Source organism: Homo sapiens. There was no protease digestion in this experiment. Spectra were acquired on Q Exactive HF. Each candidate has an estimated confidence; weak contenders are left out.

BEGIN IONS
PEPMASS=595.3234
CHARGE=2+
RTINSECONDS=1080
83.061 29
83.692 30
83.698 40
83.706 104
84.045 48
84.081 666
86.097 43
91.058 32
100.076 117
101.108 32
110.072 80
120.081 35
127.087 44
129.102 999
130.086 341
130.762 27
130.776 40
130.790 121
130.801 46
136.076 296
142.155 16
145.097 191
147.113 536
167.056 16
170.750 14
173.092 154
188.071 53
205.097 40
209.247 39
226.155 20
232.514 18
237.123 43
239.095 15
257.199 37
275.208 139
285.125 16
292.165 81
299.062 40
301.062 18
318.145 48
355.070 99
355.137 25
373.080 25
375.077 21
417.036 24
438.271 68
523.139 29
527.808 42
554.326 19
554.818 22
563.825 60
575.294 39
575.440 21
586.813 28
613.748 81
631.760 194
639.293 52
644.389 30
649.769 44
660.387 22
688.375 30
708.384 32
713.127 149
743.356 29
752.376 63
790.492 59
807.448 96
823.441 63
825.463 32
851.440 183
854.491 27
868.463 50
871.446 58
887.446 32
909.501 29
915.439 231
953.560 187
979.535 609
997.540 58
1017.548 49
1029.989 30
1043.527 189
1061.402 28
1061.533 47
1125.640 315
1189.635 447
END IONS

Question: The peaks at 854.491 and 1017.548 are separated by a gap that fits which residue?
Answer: The separation is 163.057, consistent with tyrosine (Y) at residue mass 163.063.

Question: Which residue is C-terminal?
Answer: Lysine, symbol K.

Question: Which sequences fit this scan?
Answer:
1. ATYM(ox)RIYKK | 99%

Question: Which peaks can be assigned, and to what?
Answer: y1 (147.11) | y2 (275.21) | y3 (438.27) | y6 (854.49) | y7 (1017.55) | b2 (173.09) | b5 (639.29) | b6 (752.38) | b7 (915.44) | b8 (1043.53) | y1-H2O (129.10) | y1-NH3 (130.09) | y2-H2O (257.20) | y6-CH4SO (790.49) | y7-CH4SO (953.56) | b3-H2O (318.15) | b5-CH4SO (575.29) | b6-CH4SO (688.38) | b7-CH4SO (851.44) | b8-CH4SO (979.54) | a2 (145.10) | a7 (887.45) | precursor-NH3 2+ (586.81) | precursor (1189.64) | immonium K-NH3 (84.08) | immonium L/I (86.10) | immonium K (101.11) | immonium Y (136.08)

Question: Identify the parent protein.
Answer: Large ribosomal subunit protein eL21 (RPL21, P46778), residues 28 to 36.